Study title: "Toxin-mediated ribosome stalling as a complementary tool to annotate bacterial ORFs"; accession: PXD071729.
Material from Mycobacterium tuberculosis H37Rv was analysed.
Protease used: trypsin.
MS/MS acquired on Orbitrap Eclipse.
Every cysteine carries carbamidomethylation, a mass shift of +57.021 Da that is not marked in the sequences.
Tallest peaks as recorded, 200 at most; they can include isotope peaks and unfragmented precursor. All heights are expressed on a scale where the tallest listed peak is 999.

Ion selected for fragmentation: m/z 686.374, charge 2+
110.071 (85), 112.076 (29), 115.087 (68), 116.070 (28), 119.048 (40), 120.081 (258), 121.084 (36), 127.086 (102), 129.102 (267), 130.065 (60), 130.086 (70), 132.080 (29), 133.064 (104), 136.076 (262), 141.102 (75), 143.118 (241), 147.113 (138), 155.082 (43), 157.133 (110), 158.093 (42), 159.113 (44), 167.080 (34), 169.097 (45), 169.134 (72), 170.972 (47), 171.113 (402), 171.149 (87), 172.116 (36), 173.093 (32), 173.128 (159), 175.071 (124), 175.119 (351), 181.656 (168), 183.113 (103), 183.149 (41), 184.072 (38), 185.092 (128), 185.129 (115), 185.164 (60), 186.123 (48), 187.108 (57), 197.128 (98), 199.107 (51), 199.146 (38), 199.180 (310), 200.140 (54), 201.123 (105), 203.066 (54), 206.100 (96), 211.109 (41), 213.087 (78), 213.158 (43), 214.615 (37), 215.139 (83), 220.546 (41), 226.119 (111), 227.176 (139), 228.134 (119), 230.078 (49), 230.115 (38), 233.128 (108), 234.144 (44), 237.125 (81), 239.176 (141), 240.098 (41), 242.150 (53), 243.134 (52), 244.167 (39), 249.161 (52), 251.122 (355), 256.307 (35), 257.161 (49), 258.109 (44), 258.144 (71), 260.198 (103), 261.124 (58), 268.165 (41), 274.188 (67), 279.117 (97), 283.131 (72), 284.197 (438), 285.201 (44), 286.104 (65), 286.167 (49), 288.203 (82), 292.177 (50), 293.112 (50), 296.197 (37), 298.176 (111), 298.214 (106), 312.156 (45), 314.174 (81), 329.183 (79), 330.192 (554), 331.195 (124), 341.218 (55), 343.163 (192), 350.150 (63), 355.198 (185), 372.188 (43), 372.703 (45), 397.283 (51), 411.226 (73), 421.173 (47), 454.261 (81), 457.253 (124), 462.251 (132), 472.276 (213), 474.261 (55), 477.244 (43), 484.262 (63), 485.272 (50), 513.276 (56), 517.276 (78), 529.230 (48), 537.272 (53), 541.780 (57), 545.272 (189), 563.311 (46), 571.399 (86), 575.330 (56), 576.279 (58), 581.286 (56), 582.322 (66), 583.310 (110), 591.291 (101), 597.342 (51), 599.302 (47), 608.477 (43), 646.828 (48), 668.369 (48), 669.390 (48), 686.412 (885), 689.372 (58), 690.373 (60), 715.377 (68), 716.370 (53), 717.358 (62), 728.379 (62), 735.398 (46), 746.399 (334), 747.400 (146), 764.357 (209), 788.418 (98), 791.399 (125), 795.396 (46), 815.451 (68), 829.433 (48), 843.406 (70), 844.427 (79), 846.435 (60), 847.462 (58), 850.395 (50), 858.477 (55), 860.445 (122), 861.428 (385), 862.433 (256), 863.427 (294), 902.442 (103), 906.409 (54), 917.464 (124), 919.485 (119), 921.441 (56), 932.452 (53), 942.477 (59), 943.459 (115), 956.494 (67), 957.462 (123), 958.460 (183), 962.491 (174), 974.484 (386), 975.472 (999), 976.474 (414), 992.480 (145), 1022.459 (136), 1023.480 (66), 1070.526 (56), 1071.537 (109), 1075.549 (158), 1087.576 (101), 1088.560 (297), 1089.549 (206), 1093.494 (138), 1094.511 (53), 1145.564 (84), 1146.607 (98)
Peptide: GLLPGNGSM[Oxidation]VAALR
Certainty: 90%
Molecular formula: C58H102N18O18S; Calculated mass: 1370.7340 Da; Residues whose order the peaks leave open: G1-L2, P4-M9
Fragment annotation:
- b3, 284.197
- b2, 171.113
- y10-NH3, 974.484
- y1, 175.119
- y7-NH3, 746.399
- y11, 1088.560
- a2, 143.118
- y7-NH3 isotope, 747.400
- y9-NH3, 917.464
- y11-NH3, 1071.537
- y2, 288.203
- b9, 843.406
- b10, 942.477
- y11-H2O, 1070.526
- b3 isotope, 285.201
- y1-NH3, 158.093
- b2 isotope, 172.116
Probably mixed in: VALINNGNLGMVR, 2+, precursor 685.88. Ions: y2 274.188, b4 397.283, y4 462.251, y5 575.330, y6 689.372, y8 860.445, y10 1087.576